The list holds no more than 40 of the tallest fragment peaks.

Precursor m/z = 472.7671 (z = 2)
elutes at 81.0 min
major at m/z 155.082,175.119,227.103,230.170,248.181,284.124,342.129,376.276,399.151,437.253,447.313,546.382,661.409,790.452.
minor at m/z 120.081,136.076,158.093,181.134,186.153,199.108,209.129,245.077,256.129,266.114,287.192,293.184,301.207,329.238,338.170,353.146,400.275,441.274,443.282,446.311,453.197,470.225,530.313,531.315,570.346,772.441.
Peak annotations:
mz,ion
376.276,y1+
447.313,y2+
546.382,y3+
661.409,y4+
790.452,y5+
155.082,b2+
284.124,b3+
399.151,b4+
772.441,y5-H2O+
266.114,b3-H2O+
256.129,a3+
199.108,internal PE-CO
227.103,internal PE
245.077,internal ED
342.129,internal PED
230.170,intact tag
Top candidate: GPEDVAK(tmt)
Confidence: 0.99
Precursor mass error: +2.0 ppm
Intensity explained: 74%
Residues the ladder does not order: G1-P2

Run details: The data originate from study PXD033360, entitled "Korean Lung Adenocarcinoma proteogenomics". Taxon: Homo sapiens. Conditions of this sample: material: lung tissue; clinical group: never-smoker lung adenocarcinoma without EGFR or ALK alteration; extract: tryptic peptides, high-pH reversed-phase fraction, global proteome; fraction: 1. Digestion of the proteins employed trypsin. MS2 spectra: HCD, acquired on Q Exactive.